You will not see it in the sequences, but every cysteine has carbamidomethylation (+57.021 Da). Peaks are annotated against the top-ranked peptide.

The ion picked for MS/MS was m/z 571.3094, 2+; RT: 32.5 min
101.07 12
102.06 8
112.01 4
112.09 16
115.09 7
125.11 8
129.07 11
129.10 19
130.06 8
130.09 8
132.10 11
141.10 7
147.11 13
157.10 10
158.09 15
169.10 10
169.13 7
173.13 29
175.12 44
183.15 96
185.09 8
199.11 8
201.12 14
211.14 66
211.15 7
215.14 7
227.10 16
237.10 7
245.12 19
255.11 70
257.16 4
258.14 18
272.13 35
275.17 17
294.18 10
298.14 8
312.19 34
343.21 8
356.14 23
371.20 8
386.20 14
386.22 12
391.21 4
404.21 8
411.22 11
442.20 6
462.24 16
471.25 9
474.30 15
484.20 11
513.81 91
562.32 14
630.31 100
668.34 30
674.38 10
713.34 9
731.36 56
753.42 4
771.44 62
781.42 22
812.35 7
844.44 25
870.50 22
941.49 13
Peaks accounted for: y1 (147.11), y2 (275.17), y3 (404.21), y5 (630.31), y6 (731.36), y7 (844.44), y8 (941.49), y8++ (471.25), b2 (201.12), y1-H2O (129.10), y1-NH3 (130.09), y2-H2O (257.16), y2-NH3 (258.14), y3-H2O (386.20), y6-H2O (713.34), y8-H2O++ (462.24), a2 (173.13), internal PLT-H2O (294.18), internal PLT (312.19), internal PEE (356.14), internal PEEQ (484.20), Imm-Q (101.07), Imm-E (102.06)
Candidates, best first:
* LSPLTPEEQK [99%]
Mods: none | Calculated mass: 1140.6027 Da | Error: +1.4 ppm | Bond coverage: 7 of 9 | Termini: one end was not made by the enzyme | Order not fixed by the main ion series: L1-S2, P6-E7

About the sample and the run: Origin (species): Synechococcus elongatus PCC 7942 = FACHB-805. Conditions of this sample: strain: PCC 7942; material: isolated thylakoid membranes; genotype: wild type; medium: BG11; treatment: growth light (40 µmol photons m-2 s-1); time: 14 days. Proteolytic enzyme: trypsin. Acquisition instrument: Q Exactive.